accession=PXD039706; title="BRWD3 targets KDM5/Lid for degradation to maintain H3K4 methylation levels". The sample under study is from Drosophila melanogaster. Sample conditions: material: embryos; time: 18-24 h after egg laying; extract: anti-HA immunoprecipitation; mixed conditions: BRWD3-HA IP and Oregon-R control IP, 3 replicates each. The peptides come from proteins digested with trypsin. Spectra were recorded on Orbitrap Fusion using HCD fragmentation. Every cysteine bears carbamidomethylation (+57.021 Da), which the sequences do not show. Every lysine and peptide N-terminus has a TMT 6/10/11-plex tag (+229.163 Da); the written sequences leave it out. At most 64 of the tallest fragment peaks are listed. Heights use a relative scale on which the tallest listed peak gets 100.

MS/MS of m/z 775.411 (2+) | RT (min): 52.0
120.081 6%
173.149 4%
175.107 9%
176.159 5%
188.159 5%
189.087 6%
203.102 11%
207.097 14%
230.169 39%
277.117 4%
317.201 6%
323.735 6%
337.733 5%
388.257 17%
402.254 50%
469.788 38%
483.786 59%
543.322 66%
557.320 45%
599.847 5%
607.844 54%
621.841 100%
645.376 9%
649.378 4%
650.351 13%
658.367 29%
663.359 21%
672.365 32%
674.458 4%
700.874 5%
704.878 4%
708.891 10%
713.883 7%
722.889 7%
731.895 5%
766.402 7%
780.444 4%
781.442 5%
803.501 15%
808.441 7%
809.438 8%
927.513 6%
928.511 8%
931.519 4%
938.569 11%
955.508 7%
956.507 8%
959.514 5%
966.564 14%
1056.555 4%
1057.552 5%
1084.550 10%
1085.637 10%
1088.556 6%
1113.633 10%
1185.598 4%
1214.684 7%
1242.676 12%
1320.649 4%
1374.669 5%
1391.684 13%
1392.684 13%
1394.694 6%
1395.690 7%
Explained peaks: y2+ at 207.10, b1+ at 317.20, b2+ at 674.46, b3+ at 803.50, b4+ at 966.56, b4++ at 483.79, b5+ at 1113.63, b5++ at 557.32, b6+ at 1242.68, b6++ at 621.84, b7++ at 672.37, b8++ at 722.89, y2-H2O+ at 189.09, b7-H2O++ at 663.36, b8-H2O++ at 713.88, a4+ at 938.57, a5+ at 1085.64, a6+ at 1214.68, parent-H2O++ at 766.40, immonium F at 120.08, tag ion at 230.17
Top hit: SKEYFETTS (prob. 99%)
Modified residues: only the fixed ones | Chemical formula: C64[13C]8H110N12[15N]2O23 | Monoisotopic mass: 1548.8077 Da | Explained intensity: 47% | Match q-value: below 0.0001